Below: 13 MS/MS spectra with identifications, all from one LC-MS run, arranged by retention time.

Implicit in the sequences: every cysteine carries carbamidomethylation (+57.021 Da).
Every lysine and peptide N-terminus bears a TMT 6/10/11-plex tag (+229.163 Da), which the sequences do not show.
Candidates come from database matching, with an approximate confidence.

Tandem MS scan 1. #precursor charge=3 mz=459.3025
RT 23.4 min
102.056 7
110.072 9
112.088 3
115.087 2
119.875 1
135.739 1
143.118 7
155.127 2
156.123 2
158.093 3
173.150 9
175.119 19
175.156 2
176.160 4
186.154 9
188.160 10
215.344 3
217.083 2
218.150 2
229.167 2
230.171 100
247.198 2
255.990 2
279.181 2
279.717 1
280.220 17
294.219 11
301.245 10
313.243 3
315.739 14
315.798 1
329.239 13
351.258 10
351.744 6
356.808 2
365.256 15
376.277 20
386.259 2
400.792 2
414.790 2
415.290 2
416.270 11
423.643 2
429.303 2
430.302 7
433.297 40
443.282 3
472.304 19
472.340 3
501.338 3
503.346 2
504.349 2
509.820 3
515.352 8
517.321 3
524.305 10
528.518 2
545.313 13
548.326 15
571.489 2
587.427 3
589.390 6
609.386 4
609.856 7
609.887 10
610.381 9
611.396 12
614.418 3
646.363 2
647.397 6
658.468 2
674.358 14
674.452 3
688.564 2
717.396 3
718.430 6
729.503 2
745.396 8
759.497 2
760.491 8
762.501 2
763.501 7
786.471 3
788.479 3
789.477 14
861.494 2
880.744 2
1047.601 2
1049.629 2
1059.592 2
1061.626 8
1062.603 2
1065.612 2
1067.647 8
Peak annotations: 230.171 (whole tag) | 294.219 (b(1)++) | 365.256 (b(3)++) | 376.277 (y(1)) | 414.790 (b(4)++) | 415.290 (y(2)-H2O) | 416.270 (y(2)-NH3) | 433.297 (y(2)) | 472.304 (b(5)++) | 548.326 (y(3)) | 587.427 (b(1)) | 647.397 (y(4)) | 658.468 (b(2)) | 718.430 (y(5)) | 729.503 (b(3)) | 789.477 (y(6))
Putative peptide: KAAVDGK
ID confidence: 99%
Backbone bonds with an ion: 6 of 6
Further peaks fit a co-eluting peptide: VSEEAVKR, charge 3, m/z 459.28; its peaks: 175.119 (y(1)) | 545.313 (b(3)) | 674.358 (b(4)) | 745.396 (b(5)) | 1047.601 (y(7))

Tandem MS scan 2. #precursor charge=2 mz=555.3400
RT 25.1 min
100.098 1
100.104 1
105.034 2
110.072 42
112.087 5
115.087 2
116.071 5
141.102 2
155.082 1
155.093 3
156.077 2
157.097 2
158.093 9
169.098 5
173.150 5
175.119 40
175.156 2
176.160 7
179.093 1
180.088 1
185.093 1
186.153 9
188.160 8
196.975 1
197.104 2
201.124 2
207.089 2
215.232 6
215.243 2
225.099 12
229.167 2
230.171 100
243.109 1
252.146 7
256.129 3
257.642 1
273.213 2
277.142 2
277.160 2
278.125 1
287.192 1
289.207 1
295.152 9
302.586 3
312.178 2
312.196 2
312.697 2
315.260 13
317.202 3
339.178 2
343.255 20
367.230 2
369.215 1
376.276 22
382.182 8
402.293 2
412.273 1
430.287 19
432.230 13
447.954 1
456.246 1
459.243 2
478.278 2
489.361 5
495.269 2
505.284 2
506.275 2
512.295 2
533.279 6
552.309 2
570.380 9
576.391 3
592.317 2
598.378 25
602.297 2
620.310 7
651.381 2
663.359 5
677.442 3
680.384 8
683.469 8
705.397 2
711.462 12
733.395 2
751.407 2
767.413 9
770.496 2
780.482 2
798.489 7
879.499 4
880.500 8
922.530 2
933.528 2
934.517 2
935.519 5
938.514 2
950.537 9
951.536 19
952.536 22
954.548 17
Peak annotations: 110.072 (Imm-H) | 112.087 (Imm-R-NH3) | 158.093 (y(1)-NH3) | 175.119 (y(1)) | 230.171 (whole tag) | 256.129 (internal SPA) | 295.152 (y(2)-NH3) | 312.178 (y(2)) | 315.260 (a(1)) | 343.255 (b(1)) | 369.215 (internal SPAL) | 382.182 (y(3)-NH3) | 402.293 (a(2)) | 412.273 (b(2)-H2O) | 430.287 (b(2)) | 495.269 (y(4)-NH3) | 506.275 (internal PALSH) | 512.295 (y(4)) | 570.380 (a(4)) | 598.378 (b(4)) | 663.359 (y(6)-NH3) | 680.384 (y(6)) | 683.469 (a(5)) | 711.462 (b(5)) | 767.413 (y(7)) | 770.496 (a(6)) | 780.482 (b(6)-H2O) | 798.489 (b(6))
Putative peptide: LSPALSHR
ID confidence: 99%
Backbone bonds with an ion: 6 of 7
Taxon: Mus musculus

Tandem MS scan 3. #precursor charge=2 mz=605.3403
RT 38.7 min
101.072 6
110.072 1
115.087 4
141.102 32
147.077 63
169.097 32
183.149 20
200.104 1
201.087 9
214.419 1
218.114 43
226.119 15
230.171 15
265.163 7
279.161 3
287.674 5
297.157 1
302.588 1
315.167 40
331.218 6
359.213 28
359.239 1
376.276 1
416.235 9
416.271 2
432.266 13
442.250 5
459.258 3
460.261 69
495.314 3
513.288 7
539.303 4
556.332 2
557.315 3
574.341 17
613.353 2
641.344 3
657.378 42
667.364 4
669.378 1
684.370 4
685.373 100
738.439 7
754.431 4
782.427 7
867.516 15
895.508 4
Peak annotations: 101.072 (Imm-Q) | 141.102 (internal PA-CO) | 147.077 (y(1)) | 169.097 (internal PA) | 200.104 (y(2)-H2O) | 201.087 (y(2)-NH3) | 218.114 (y(2)) | 226.119 (internal PQ) | 230.171 (whole tag) | 297.157 (y(3)-H2O) | 315.167 (y(3)) | 331.218 (a(1)) | 359.213 (b(1)) | 432.266 (a(2)) | 442.250 (b(2)-H2O) | 460.261 (b(2)) | 539.303 (b(3)-H2O) | 557.315 (b(3)) | 657.378 (a(4)) | 667.364 (b(4)-H2O) | 685.373 (b(4)) | 754.431 (a(5)) | 782.427 (b(5)) | 867.516 (a(6)) | 895.508 (b(6))
Putative peptide: ETPQPIPAQ
ID confidence: 99%
Backbone bonds with an ion: 8 of 8
Taxon: Mus musculus

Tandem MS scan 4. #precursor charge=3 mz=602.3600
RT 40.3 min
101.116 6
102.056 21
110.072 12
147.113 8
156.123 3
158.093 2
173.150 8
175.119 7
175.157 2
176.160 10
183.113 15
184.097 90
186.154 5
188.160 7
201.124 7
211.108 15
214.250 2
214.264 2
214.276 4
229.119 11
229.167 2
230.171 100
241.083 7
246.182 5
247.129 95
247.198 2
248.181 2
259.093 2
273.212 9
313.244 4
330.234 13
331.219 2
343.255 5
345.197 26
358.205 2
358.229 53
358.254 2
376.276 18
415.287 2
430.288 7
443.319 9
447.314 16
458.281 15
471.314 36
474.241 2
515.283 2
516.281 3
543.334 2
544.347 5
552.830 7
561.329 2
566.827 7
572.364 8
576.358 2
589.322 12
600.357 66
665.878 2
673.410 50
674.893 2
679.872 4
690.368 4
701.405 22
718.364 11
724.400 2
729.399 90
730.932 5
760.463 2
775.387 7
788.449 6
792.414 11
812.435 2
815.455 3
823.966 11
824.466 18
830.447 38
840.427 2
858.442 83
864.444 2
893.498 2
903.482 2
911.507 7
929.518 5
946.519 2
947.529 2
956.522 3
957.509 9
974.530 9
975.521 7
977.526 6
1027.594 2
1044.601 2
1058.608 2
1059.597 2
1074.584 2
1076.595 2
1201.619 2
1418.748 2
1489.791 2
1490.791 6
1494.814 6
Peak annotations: 102.056 (Imm-E) | 230.171 (whole tag) | 345.197 (b(1)) | 376.276 (y(1)) | 430.288 (a(2)) | 447.314 (y(2)) | 458.281 (b(2)) | 544.347 (y(6)++) | 561.329 (a(3)) | 566.827 (b(6)++) | 576.358 (y(3)) | 589.322 (b(3)) | 600.357 (y(7)-NH3++) | 665.878 (y(8)-NH3++) | 673.410 (y(4)) | 679.872 (b(8)++) | 690.368 (a(4)) | 718.364 (b(4)) | 730.932 (y(9)++) | 775.387 (b(5))
Putative peptide: DLMEGKPEAK
ID confidence: 90%
Backbone bonds with an ion: 9 of 9
Taxon: Mus musculus

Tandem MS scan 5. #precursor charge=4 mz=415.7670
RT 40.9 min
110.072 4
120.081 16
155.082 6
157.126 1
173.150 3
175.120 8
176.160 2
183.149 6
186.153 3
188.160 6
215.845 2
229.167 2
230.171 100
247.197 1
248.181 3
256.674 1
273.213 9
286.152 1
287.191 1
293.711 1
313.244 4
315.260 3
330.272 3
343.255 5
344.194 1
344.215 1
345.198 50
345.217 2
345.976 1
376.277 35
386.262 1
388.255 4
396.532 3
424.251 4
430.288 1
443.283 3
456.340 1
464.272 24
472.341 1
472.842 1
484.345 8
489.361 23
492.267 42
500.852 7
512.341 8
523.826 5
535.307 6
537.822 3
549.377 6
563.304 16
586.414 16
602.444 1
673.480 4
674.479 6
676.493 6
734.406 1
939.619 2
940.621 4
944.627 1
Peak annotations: 120.081 (Imm-F) | 155.082 (internal PG) | 230.171 (whole tag) | 293.711 (y(3)++) | 345.198 (b(1)) | 376.277 (y(1)) | 464.272 (a(2)) | 472.341 (y(4)++) | 472.842 (y(4)++ isotope) | 489.361 (y(2)) | 492.267 (b(2)) | 500.852 (y(5)++) | 512.341 (internal PGK) | 535.307 (a(3)) | 537.822 (b(6)++) | 549.377 (y(6)++) | 563.304 (b(3)) | 586.414 (y(3))
Putative peptide: DFAPGKPLK
ID confidence: 99%
Backbone bonds with an ion: 8 of 8
Taxon: Mus musculus

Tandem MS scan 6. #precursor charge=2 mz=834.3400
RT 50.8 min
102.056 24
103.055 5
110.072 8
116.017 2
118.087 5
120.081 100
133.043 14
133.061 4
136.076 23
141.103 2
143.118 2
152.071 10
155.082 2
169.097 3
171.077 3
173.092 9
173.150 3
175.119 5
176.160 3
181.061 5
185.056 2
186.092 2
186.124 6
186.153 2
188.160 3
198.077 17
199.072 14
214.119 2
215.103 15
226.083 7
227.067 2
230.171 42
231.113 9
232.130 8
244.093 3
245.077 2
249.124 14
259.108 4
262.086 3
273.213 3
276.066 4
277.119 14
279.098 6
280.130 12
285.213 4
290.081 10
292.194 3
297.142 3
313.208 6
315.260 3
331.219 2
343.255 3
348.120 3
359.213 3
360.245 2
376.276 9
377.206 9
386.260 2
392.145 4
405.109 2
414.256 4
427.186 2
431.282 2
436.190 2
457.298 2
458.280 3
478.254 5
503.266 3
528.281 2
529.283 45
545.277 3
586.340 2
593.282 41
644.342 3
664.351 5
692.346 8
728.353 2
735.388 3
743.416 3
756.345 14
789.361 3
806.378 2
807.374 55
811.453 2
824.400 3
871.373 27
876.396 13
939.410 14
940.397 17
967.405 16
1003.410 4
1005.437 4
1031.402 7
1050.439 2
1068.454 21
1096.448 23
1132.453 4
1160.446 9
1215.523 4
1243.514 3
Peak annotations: 102.056 (Imm-E) | 118.087 (y(1)) | 120.081 (Imm-F) | 133.043 (Imm-C(cam)) | 136.076 (Imm-Y) | 214.119 (y(2)-H2O) | 215.103 (y(2)-NH3) | 230.171 (whole tag) | 232.130 (y(2)) | 377.206 (b(1)) | 405.109 (internal DCE) | 414.256 (b(2)-CH4SO) | 478.254 (b(2)) | 529.283 (b(3)-CH4SO) | 593.282 (b(3)) | 692.346 (b(4)-CH4SO) | 728.353 (a(4)) | 756.345 (b(4)) | 807.374 (b(5)-CH4SO) | 871.373 (b(5)) | 967.405 (b(6)-CH4SO) | 1003.410 (a(6)) | 1031.402 (b(6)) | 1096.448 (b(7)-CH4SO) | 1132.453 (a(7)) | 1160.446 (b(7)) | 1243.514 (b(8)-CH4SO)
Putative peptide: M[Oxidation]TDYDCEFENV
ID confidence: 90%
Backbone bonds with an ion: 9 of 10
Taxon: Mus musculus

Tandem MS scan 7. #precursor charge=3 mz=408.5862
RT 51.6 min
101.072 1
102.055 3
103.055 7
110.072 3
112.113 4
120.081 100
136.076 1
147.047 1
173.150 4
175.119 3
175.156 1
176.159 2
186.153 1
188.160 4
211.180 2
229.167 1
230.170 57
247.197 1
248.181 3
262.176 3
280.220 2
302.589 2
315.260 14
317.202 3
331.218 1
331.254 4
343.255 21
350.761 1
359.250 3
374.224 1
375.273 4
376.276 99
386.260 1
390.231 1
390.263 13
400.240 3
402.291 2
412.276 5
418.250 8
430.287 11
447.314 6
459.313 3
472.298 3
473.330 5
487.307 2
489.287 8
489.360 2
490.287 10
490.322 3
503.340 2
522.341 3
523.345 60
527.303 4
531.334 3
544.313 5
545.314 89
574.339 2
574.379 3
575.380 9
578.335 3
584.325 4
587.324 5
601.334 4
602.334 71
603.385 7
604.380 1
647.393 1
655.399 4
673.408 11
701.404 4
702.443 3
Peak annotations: 120.081 (Imm-F) | 230.170 (whole tag) | 262.176 (y(2)++) | 315.260 (a(1)) | 343.255 (b(1)) | 359.250 (y(1)-NH3) | 376.276 (y(1)) | 402.291 (a(2)) | 412.276 (b(2)-H2O) | 430.287 (b(2)) | 523.345 (y(2)) | 527.303 (b(3)-H2O) | 545.314 (b(3)) | 574.339 (a(4)) | 584.325 (b(4)-H2O) | 602.334 (b(4)) | 673.408 (a(5)) | 701.404 (b(5))
Putative peptide: LSDGVFK
ID confidence: 98%
Backbone bonds with an ion: 6 of 6
Taxon: Mus musculus

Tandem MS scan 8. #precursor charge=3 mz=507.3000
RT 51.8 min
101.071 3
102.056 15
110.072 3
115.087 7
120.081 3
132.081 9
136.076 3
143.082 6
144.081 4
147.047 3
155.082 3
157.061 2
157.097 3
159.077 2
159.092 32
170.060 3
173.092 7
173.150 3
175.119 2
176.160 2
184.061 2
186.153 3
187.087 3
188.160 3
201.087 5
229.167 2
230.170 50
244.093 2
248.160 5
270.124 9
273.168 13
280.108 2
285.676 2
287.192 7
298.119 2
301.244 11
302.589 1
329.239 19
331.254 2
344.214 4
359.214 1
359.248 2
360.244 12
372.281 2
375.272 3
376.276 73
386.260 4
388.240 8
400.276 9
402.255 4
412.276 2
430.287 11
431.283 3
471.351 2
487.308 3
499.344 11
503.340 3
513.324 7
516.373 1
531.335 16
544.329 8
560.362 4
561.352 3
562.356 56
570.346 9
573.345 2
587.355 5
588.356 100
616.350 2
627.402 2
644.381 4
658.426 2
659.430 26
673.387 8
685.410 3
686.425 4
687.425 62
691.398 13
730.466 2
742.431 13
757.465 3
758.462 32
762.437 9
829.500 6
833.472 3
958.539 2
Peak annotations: 102.056 (Imm-E) | 115.087 (internal AA-CO) | 143.082 (internal AA) | 157.097 (internal GV) | 159.077 (internal TG) | 159.092 (Imm-W) | 173.092 (internal AE-CO) | 201.087 (internal AE) | 230.170 (whole tag) | 273.168 (y(2)-NH3++) | 301.244 (a(1)) | 329.239 (b(1)) | 359.248 (y(1)-NH3) | 376.276 (y(1)) | 412.276 (b(2)-H2O) | 430.287 (b(2)) | 503.340 (a(3)) | 513.324 (b(3)-H2O) | 531.335 (b(3)) | 560.362 (a(4)) | 562.356 (y(2)) | 570.346 (b(4)-H2O) | 588.356 (b(4)) | 659.430 (a(5)) | 673.387 (y(3)-H2O) | 687.425 (b(5)) | 691.398 (y(3)) | 730.466 (a(6)) | 758.462 (b(6)) | 762.437 (y(4)) | 829.500 (b(7)) | 833.472 (y(5)) | 958.539 (b(8))
Putative peptide: VTTGVAAEWK
ID confidence: 90%
Backbone bonds with an ion: 9 of 9
Taxon: Mus musculus

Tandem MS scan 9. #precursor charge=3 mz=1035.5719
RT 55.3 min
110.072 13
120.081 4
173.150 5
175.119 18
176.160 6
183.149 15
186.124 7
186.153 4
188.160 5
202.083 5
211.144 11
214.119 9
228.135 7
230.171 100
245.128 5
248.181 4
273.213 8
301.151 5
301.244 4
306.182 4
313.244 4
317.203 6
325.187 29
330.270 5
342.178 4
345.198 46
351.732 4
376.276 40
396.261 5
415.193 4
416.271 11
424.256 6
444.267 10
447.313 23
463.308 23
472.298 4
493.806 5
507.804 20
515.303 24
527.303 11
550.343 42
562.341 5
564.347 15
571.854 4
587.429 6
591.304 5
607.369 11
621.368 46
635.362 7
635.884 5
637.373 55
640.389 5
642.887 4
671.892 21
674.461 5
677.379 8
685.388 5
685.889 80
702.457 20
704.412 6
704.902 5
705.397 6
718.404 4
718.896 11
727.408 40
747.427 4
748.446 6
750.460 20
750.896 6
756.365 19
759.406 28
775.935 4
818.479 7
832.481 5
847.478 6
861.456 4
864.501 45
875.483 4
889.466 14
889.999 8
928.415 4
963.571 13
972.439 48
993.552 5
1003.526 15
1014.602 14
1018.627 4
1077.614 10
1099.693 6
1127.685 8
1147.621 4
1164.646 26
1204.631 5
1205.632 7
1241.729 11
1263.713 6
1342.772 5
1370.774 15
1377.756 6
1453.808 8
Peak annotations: 183.149 (internal PL-CO) | 186.124 (internal NV-CO) | 202.083 (internal SN) | 211.144 (internal PL) | 214.119 (internal NV) | 228.135 (internal NL) | 230.171 (whole tag) | 301.151 (internal NVS) | 317.203 (a(1)) | 325.187 (internal PLN) | 342.178 (internal NLN) | 345.198 (b(1)) | 351.732 (b(2)++) | 376.276 (y(1)) | 415.193 (internal NVSN) | 424.256 (internal PLNV) | 463.308 (y(2)) | 507.804 (b(5)++) | 550.343 (y(3)) | 564.347 (b(6)++) | 621.368 (b(7)++) | 637.373 (y(4)) | 674.461 (a(2)) | 677.379 (b(8)-NH3++) | 685.889 (b(8)++) | 702.457 (b(2)) | 750.460 (y(5)) | 750.896 (b(9)-NH3++) | 759.406 (b(9)++) | 847.478 (y(6)-NH3) | 864.501 (y(6)) | 963.571 (y(7)) | 1014.602 (b(5)) | 1077.614 (y(8)) | 1099.693 (a(6)) | 1127.685 (b(6)) | 1147.621 (y(9)-NH3) | 1164.646 (y(9)) | 1241.729 (b(7)) | 1263.713 (y(10)) | 1342.772 (a(8)) | 1370.774 (b(8)) | 1377.756 (y(11)) | 1453.808 (b(9)-CH4SO)
Putative peptide: DKPTNLNEM[Oxidation]PLNVSNVNLSSSK
ID confidence: 99%
Backbone bonds with an ion: 18 of 21
Taxon: Mus musculus

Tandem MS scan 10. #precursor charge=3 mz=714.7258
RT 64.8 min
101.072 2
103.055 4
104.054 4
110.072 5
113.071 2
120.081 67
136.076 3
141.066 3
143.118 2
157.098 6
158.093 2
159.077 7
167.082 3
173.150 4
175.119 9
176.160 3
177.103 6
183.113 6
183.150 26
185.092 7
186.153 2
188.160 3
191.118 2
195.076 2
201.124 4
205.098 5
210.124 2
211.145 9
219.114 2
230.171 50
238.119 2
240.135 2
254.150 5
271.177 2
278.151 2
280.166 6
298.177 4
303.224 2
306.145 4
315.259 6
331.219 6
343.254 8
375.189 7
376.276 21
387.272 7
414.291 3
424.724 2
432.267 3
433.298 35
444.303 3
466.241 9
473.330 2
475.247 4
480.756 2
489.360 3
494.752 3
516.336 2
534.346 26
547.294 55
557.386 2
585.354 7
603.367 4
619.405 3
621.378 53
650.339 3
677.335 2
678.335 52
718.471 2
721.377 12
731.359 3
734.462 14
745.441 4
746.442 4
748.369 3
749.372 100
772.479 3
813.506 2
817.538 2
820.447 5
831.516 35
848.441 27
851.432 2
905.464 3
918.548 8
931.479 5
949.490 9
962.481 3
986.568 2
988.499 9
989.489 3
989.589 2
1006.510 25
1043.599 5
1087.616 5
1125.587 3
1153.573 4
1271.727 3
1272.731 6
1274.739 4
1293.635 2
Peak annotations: 104.054 (Imm-M) | 120.081 (Imm-F) | 141.066 (internal TG-H2O) | 157.098 (internal SP-CO) | 159.077 (internal TG) | 167.082 (internal SP-H2O) | 177.103 (internal GF-CO) | 183.113 (internal VT-H2O) | 183.150 (internal PL-CO) | 185.092 (internal SP) | 191.118 (internal FA-CO) | 201.124 (internal VT) | 205.098 (internal GF) | 211.145 (internal PL) | 219.114 (internal FA) | 230.171 (whole tag) | 280.166 (internal SPL-H2O) | 298.177 (internal SPL) | 303.224 (a(1)) | 306.145 (internal TGF) | 331.219 (b(1)) | 376.276 (y(1)) | 432.267 (b(2)) | 433.298 (y(2)) | 516.336 (y(3)-H2O) | 534.346 (y(3)) | 547.294 (b(3)) | 603.367 (y(4)-H2O) | 621.378 (y(4)) | 650.339 (a(4)) | 678.335 (b(4)) | 721.377 (a(5)) | 731.359 (b(5)-H2O) | 734.462 (y(5)) | 749.372 (b(5)) | 813.506 (y(6)-H2O) | 820.447 (a(6)) | 831.516 (y(6)) | 848.441 (b(6)) | 918.548 (y(7)) | 931.479 (b(7)-H2O) | 949.490 (b(7)) | 988.499 (b(8)-H2O) | 989.589 (y(8)) | 1006.510 (b(8)) | 1125.587 (a(9)) | 1153.573 (b(9)) | 1293.635 (b(11)-H2O)
Putative peptide: TTDMAVTGFASPLSTGK
ID confidence: 99%
Backbone bonds with an ion: 16 of 16
Taxon: Mus musculus
Further peaks fit a co-eluting peptide: ITLSQVGDVLR, charge 2, m/z 715.44; its peaks: 175.119 (y(1)) | 387.272 (y(3)) | 444.303 (b(2)) | 557.386 (b(3)) | 772.479 (b(5)) | 986.568 (y(9)) | 1043.599 (b(8)) | 1087.616 (y(10))

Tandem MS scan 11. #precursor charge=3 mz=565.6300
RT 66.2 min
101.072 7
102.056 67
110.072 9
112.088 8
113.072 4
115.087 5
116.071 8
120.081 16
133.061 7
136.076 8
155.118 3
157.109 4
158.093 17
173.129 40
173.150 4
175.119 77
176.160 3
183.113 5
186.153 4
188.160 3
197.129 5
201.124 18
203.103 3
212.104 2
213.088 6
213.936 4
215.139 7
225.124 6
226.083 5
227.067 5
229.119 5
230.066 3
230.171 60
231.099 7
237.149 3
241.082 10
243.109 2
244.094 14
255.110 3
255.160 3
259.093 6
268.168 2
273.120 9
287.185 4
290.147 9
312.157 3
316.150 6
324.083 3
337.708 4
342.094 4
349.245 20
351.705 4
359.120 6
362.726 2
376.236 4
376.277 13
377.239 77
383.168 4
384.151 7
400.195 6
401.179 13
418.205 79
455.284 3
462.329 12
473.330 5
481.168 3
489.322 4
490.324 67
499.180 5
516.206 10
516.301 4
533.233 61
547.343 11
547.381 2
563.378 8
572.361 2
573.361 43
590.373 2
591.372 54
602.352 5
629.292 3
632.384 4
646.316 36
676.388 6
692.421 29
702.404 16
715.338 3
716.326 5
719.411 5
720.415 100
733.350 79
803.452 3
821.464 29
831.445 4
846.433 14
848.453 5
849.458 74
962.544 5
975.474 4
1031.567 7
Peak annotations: 101.072 (Imm-Q) | 102.056 (Imm-E) | 112.088 (Imm-R-NH3) | 120.081 (Imm-F) | 157.109 (y(1)-H2O) | 158.093 (y(1)-NH3) | 173.129 (internal LS-CO) | 175.119 (y(1)) | 183.113 (internal LS-H2O) | 197.129 (internal LT-H2O) | 201.124 (internal LS) | 203.103 (internal TE-CO) | 213.088 (internal TE-H2O) | 215.139 (internal LT) | 229.119 (internal LD) | 230.171 (whole tag) | 231.099 (internal TE) | 241.082 (internal EE-H2O) | 244.094 (internal DQ) | 259.093 (internal EE) | 273.120 (y(2)-NH3) | 290.147 (y(2)) | 316.150 (internal SLD) | 349.245 (a(1)) | 359.120 (internal DQD) | 377.239 (b(1)) | 400.195 (y(3)-H2O) | 401.179 (y(3)-NH3) | 418.205 (y(3)) | 462.329 (a(2)) | 490.324 (b(2)) | 516.206 (y(4)-NH3) | 533.233 (y(4)) | 563.378 (a(3)) | 573.361 (b(3)-H2O) | 591.372 (b(3)) | 629.292 (y(5)-NH3) | 646.316 (y(5)) | 692.421 (a(4)) | 702.404 (b(4)-H2O) | 715.338 (y(6)-H2O) | 716.326 (y(6)-NH3) | 720.415 (b(4)) | 733.350 (y(6)) | 821.464 (a(5)) | 831.445 (b(5)-H2O) | 846.433 (y(7)) | 849.458 (b(5)) | 962.544 (b(6)) | 975.474 (y(8)) | 1031.567 (b(7)-H2O)
Putative peptide: FLTEELSLDQDR
ID confidence: 90%
Backbone bonds with an ion: 11 of 11

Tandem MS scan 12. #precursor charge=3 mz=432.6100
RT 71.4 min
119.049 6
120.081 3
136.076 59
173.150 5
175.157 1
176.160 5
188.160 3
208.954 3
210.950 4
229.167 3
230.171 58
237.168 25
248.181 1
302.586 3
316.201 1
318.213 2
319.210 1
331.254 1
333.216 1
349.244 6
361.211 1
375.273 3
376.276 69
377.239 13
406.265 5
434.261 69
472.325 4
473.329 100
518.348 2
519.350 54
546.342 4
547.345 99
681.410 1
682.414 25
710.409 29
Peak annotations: 120.081 (Imm-F) | 136.076 (Imm-Y) | 230.171 (whole tag) | 237.168 (y(2)++) | 349.244 (a(1)) | 376.276 (y(1)) | 377.239 (b(1)) | 406.265 (a(2)) | 434.261 (b(2)) | 473.329 (y(2)) | 519.350 (a(3)) | 547.345 (b(3)) | 682.414 (a(4)) | 710.409 (b(4))
Putative peptide: FGLYLPK
ID confidence: 98%
Backbone bonds with an ion: 6 of 6
Taxon: Mus musculus

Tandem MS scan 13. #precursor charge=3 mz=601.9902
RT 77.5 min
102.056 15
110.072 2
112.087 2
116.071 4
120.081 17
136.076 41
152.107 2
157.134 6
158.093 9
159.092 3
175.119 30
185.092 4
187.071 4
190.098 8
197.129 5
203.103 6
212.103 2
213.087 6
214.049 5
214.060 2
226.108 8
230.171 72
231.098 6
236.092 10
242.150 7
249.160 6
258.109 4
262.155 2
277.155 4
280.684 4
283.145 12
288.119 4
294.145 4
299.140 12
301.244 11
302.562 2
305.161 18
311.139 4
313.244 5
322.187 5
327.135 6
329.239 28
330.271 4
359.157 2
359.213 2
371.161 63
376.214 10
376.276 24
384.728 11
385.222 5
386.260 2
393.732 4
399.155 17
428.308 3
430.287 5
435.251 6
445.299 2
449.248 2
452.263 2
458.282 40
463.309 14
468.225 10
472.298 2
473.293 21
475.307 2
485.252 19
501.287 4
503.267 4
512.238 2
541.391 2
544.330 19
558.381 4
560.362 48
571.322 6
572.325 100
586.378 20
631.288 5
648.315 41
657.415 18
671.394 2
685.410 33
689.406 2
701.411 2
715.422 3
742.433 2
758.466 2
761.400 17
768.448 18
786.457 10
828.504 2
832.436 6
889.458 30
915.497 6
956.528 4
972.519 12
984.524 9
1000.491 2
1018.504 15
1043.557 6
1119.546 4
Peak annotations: 102.056 (Imm-E) | 112.087 (Imm-R-NH3) | 120.081 (Imm-F) | 136.076 (Imm-Y) | 158.093 (y(1)-NH3) | 175.119 (y(1)) | 187.071 (internal EG) | 203.103 (internal TE-CO) | 213.087 (internal TE-H2O) | 230.171 (whole tag) | 231.098 (internal TE) | 242.150 (internal GAI) | 249.160 (internal IY-CO) | 258.109 (internal EGA) | 277.155 (internal IY) | 283.145 (internal YF-CO) | 288.119 (internal TEG) | 299.140 (internal YY-CO) | 301.244 (a(1)) | 305.161 (y(2)-NH3) | 311.139 (internal YF) | 322.187 (y(2)) | 327.135 (internal YY) | 329.239 (b(1)) | 359.157 (internal TEGA) | 430.287 (a(2)) | 458.282 (b(2)) | 468.225 (y(3)-NH3) | 485.252 (y(3)) | 544.330 (a(3)) | 572.325 (b(3)) | 631.288 (y(4)-NH3) | 648.315 (y(4)) | 657.415 (a(4)) | 685.410 (b(4)) | 758.466 (a(5)) | 761.400 (y(5)) | 768.448 (b(5)-H2O) | 786.457 (b(5)) | 832.436 (y(6)) | 889.458 (y(7)) | 915.497 (b(6)) | 972.519 (b(7)) | 1000.491 (y(8)-H2O) | 1018.504 (y(8)) | 1043.557 (b(8)) | 1119.546 (y(9))
Putative peptide: VENLTEGAIYYFR
ID confidence: 99%
Backbone bonds with an ion: 12 of 12
Taxon: Mus musculus

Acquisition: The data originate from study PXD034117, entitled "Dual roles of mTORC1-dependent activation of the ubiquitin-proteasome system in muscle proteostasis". The sample was sourced from Mus musculus. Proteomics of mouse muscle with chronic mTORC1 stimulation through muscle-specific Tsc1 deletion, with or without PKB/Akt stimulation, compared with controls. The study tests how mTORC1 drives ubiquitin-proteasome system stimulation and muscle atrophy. Sample conditions: material: skeletal muscle. Enzyme: trypsin. Mass spectrometer: Q Exactive HF.